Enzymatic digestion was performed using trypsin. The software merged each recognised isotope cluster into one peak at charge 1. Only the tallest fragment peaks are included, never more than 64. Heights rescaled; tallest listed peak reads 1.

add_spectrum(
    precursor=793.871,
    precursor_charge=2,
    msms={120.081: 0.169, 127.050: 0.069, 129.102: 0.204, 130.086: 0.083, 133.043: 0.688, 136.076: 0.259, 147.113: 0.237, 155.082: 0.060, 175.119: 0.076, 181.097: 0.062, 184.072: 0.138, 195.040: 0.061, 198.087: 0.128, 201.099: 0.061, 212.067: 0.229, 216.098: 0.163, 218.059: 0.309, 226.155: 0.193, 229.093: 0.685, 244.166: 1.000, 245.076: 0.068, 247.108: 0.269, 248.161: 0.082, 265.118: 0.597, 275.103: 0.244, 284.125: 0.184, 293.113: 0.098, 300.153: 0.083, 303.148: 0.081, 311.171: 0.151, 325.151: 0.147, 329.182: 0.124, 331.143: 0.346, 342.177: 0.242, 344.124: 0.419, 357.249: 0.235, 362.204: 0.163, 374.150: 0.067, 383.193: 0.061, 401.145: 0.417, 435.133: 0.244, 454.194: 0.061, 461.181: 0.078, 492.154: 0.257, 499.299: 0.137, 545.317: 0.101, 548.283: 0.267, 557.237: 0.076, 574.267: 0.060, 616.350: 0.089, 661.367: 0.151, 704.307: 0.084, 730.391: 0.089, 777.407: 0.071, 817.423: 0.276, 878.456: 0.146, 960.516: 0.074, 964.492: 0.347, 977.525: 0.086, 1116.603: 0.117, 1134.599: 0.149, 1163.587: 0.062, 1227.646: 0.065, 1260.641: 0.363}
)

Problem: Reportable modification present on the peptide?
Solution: Yes, it is modified: carbamidomethylation on C3.

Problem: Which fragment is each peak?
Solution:
m/z 147.113: y_1
m/z 244.166: y_2
m/z 357.249: y_3
m/z 545.317: y_5
m/z 616.350: y_6
m/z 730.391: y_7
m/z 817.423: y_8
m/z 964.492: y_9
m/z 1134.599: y_11
m/z 293.113: b_2
m/z 129.102: y_1-H2O
m/z 130.086: y_1-NH3
m/z 226.155: y_2-H2O
m/z 275.103: b_2-H2O
m/z 435.133: b_3-H2O
m/z 492.154: b_4-H2O
m/z 265.118: a_2
m/z 331.143: int(C(+57.02)GL)
m/z 374.150: int(NAGM)
m/z 120.081: imm F
m/z 133.043: imm C(cam)
m/z 136.076: imm Y

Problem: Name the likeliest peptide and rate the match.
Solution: {"EYC(+57.02)GLFSNAGMLPK": "99%"}

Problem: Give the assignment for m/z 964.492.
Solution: For m/z 964.492, the assignment is y_9: the last 9 residues (FSNAGMLPK), charge 1+.

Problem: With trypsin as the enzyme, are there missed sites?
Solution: No, none.

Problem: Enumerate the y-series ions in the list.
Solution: y1, y2, y3, y5, y6, y7, y8, y9 and y11.